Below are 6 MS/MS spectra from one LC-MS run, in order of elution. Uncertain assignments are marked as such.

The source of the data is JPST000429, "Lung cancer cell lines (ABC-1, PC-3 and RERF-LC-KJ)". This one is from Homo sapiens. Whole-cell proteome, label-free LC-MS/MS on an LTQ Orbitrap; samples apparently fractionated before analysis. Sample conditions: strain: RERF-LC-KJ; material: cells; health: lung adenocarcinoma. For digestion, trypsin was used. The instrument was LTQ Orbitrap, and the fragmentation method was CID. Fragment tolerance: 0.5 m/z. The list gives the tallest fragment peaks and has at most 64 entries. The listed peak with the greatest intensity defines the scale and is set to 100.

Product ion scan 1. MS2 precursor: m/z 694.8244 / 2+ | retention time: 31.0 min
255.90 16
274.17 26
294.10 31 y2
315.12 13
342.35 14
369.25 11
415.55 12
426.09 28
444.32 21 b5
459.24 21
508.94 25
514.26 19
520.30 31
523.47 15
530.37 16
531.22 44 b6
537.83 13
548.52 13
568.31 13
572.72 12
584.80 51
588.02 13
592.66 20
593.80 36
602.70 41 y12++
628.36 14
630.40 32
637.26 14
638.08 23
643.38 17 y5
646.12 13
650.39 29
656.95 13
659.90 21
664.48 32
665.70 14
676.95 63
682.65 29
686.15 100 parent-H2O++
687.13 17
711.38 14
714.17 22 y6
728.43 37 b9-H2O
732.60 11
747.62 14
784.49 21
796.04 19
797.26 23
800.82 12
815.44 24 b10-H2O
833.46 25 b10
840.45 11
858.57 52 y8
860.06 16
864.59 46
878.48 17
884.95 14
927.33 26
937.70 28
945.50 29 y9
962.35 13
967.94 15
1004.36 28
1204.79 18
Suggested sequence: ALATSSGSASFDM[+15.9949]K
Reliability: very strong, 99%
Modifications: oxidation on M13
Precursor mass error: +3.8 ppm
Intensity explained: 29%
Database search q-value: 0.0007

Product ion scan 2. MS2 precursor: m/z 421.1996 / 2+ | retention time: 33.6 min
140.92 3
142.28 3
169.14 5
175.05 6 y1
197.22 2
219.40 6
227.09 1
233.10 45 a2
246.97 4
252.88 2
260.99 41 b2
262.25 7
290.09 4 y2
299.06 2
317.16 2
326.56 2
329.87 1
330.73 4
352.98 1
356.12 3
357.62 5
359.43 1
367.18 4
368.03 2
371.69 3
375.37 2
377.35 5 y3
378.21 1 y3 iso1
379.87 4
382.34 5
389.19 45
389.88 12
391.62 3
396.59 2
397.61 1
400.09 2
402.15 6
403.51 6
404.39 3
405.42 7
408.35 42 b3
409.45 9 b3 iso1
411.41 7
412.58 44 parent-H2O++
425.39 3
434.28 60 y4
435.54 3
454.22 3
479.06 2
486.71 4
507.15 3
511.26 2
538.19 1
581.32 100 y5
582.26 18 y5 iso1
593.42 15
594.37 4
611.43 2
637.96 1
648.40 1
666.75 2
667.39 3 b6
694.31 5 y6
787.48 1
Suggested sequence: M[+15.9949]LFGSDR
Reliability: very strong, 99%
Modifications: oxidation on M1
Precursor mass error: +5.5 ppm
Intensity explained: 64%
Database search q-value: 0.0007

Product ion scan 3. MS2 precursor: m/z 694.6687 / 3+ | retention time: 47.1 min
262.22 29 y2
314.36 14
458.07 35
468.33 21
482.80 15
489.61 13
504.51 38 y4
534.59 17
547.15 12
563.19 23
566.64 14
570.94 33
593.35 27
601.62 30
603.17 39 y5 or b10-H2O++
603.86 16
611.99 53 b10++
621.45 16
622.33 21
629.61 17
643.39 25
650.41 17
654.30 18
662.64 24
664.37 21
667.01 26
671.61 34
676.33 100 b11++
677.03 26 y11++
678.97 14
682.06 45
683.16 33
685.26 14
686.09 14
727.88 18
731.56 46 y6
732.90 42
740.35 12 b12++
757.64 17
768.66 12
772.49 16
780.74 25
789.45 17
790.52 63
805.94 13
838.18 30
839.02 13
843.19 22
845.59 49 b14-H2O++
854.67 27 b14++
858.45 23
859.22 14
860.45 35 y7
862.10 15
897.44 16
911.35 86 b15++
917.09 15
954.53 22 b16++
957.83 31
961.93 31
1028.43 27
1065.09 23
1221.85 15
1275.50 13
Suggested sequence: FRPIDTTM[+15.9949]DEEQVELSR
Reliability: very strong, 99%
Modifications: oxidation on M8
Precursor mass error: +5.2 ppm
Intensity explained: 33%
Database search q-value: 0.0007

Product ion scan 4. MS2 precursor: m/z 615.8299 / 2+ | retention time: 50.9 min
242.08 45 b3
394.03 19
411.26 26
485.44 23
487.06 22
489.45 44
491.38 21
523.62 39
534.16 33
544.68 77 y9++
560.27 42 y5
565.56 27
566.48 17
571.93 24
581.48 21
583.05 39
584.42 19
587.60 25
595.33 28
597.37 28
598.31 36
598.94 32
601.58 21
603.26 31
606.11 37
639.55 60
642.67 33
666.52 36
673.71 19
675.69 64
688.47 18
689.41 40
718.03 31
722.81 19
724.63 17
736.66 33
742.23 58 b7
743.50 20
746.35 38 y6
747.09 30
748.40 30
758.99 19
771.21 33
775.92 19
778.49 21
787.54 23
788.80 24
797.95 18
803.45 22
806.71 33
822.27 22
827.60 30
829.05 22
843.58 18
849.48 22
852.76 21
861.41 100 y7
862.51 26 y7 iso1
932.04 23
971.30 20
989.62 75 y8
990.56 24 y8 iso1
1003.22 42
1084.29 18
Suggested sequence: AAVQDWATQIK
Reliability: very strong, 99%
Modifications: none
Precursor mass error: +3.9 ppm
Intensity explained: 24%
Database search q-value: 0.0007

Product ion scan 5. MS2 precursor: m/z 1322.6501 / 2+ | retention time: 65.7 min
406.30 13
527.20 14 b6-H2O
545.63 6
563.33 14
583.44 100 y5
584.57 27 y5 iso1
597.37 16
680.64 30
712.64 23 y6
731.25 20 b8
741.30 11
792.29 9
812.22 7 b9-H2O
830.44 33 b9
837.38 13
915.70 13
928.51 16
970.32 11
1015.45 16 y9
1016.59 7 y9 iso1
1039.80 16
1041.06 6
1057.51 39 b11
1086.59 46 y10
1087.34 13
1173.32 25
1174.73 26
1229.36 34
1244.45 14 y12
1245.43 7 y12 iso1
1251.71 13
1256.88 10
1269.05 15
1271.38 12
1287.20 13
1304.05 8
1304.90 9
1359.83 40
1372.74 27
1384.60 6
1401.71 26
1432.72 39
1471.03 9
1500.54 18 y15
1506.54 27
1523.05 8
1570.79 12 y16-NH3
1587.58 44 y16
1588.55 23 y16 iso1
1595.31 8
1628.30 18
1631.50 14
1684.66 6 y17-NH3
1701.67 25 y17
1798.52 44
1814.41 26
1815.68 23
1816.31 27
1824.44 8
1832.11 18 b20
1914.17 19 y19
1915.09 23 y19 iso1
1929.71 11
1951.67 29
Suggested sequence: PAGGDFGEVLNSAANASATTTEPLPEK
Reliability: very strong, 99%
Modifications: none
Precursor mass error: +7.3 ppm
Intensity explained: 42%
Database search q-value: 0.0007

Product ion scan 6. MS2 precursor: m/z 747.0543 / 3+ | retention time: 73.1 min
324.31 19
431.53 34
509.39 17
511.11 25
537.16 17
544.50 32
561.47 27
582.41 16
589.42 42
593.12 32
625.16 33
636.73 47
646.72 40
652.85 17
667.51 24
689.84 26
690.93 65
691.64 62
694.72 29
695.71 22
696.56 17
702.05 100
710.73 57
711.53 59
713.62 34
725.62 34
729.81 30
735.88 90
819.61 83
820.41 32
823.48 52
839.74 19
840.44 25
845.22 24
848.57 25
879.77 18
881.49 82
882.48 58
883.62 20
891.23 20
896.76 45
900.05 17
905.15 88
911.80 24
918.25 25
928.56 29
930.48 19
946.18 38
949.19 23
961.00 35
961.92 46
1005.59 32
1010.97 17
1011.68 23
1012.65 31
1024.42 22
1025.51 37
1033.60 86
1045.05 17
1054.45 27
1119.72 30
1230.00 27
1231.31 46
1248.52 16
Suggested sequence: no peptide assigned